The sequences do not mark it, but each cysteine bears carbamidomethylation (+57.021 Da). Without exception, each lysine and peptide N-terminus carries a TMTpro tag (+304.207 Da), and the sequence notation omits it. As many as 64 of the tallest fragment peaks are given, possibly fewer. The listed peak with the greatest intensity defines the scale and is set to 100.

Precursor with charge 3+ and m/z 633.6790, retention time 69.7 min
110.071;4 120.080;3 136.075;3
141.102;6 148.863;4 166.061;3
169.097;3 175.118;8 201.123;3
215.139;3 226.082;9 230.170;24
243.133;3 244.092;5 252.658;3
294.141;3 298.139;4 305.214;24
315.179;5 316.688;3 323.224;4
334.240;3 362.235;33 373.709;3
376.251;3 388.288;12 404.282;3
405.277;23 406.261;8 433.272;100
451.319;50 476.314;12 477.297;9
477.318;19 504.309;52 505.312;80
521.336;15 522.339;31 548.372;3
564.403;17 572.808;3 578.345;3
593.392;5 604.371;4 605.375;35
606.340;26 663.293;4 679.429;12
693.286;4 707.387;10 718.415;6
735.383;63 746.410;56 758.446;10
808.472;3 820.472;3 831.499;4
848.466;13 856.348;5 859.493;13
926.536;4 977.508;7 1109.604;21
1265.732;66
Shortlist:
  TAEELENEDLK (confident, 99%)
Error: +1.2 ppm; Backbone bonds with an ion: 10 of 10; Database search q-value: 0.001
Ion assignments:
- tag ion, 305.214
- b1, 406.261
- y1, 451.319
- b2, 477.297
- y2, 564.403
- a3, 578.345
- b3, 606.340
- y3, 679.429
- a4, 707.387
- b4, 735.383
- y4, 808.472
- a5, 820.472
- b5, 848.466
- b6, 977.508

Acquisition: Source species: Mus musculus. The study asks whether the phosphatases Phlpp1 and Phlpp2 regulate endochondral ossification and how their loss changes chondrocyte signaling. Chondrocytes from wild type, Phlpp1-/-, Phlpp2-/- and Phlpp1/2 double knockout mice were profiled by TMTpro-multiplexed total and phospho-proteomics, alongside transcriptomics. Recorded for this sample: material: chondrocytes; extract: total protein (unenriched); fraction: 10. Protein digestion was performed with trypsin. Acquisition instrument: Orbitrap Fusion Lumos.